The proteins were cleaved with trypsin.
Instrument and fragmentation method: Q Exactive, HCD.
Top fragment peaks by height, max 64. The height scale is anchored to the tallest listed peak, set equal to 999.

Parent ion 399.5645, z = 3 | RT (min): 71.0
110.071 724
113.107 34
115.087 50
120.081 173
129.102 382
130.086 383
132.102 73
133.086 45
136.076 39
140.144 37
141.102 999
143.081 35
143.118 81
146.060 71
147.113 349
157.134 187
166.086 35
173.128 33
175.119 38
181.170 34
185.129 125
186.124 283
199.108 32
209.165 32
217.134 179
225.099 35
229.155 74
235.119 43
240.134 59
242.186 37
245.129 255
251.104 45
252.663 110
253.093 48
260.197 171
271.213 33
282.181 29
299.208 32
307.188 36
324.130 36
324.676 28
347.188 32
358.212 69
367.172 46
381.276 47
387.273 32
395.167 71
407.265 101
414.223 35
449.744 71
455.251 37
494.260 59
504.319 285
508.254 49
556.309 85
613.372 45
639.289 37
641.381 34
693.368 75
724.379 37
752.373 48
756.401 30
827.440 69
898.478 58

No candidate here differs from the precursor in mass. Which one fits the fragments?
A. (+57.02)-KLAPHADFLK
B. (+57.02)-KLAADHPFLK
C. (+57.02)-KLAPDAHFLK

Selected: B, (+57.02)-KLAADHPFLK. How many b and y ions does each candidate match? 9 for A, 16 for B and 9 for C.

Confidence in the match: 85%
Other contenders: K(+57.02)LAADHPFLK (confidence 5%)
Assigned peaks for the leading candidate: {"110.071": "imm(H)", "115.087": "int. AA-CO", "120.081": "imm(F)", "129.102": "y1-H2O", "130.086": "y1-NH3", "141.102": "b2-H2O++", "143.081": "int. AA", "147.113": "y1", "157.134": "int. LA-CO", "185.129": "int. LA", "186.124": "b1", "217.134": "int. PF-CO", "225.099": "int. DH-CO", "235.119": "int. HP", "242.186": "y2-H2O", "245.129": "int. PF", "252.663": "y4++", "253.093": "int. DH", "260.197": "y2", "271.213": "a2", "282.181": "b2-NH3", "299.208": "b2", "324.130": "int. ADH", "347.188": "b6++", "358.212": "int. PFL", "395.167": "int. AADH", "407.265": "y3", "414.223": "y7++", "449.744": "y8++", "504.319": "y4", "556.309": "b5", "641.381": "y5", "693.368": "b6", "756.401": "y6", "827.440": "y7", "898.478": "y8"}